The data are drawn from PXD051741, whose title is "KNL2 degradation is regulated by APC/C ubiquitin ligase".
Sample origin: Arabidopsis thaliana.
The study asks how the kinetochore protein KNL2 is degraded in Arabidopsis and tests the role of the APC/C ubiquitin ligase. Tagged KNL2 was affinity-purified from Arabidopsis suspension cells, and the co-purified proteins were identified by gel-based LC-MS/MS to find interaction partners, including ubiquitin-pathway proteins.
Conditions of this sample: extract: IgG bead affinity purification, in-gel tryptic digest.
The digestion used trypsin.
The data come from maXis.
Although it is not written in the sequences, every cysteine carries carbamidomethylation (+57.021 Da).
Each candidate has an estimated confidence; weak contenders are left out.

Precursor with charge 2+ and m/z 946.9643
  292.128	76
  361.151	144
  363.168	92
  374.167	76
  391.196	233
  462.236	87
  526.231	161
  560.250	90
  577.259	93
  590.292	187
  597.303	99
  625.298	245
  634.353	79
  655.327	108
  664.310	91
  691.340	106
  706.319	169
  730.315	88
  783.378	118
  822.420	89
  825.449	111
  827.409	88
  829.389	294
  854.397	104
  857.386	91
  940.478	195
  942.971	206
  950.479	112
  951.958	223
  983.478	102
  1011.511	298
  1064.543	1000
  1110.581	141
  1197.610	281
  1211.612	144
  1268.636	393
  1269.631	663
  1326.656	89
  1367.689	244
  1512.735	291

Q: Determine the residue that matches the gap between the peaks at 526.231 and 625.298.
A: The residue mass of valine (V) is 99.068, which matches the gap of 99.067.

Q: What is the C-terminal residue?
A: The residue is lysine (K).

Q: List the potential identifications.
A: YSQFVGFPIYTWQEK
Probability correct: 0.99
Close rivals: none

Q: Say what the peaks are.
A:
* 1064.543 = y8+
* 1268.636 = y10+
* 829.389 = b7+
* 625.298 = b5+
* 1367.689 = y11+
* 590.292 = y4+
* 526.231 = b4+
* 361.151 = b3-H2O+
* 1211.612 = y9+
* 691.340 = y5+
* 854.397 = y6+
* 597.303 = y9-H2O++
* 363.168 = int(SQF)
* 664.310 = b6-H2O+
* 462.236 = int(SQFV)

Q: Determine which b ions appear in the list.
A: b4, b5 and b7.